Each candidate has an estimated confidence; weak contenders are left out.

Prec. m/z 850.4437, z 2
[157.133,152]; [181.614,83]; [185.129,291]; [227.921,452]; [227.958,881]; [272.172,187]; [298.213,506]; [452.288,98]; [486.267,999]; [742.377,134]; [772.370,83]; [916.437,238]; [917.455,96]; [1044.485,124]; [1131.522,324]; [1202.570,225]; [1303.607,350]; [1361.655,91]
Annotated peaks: {"486.267": "y5", "916.437": "y8 +C[+71.0371]QQ", "1044.485": "y9 +Q", "1131.522": "y10 +S", "1202.570": "y11 +A", "1303.607": "y12 +T", "185.129": "b2 +AL", "298.213": "b3 +L", "157.133": "a2"}
Proposed sequence: ALLVTASQC[+71.0371]QQPAGNK
P(correct): 75%
Precursor neutral mass: 1698.873 Da

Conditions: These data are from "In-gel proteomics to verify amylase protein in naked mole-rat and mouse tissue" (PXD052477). The study covers Mus musculus and Heterocephalus glaber. Cleavage enzyme: trypsin. The fragmentation method was HCD, and the measurements were made on Orbitrap Exploris 480.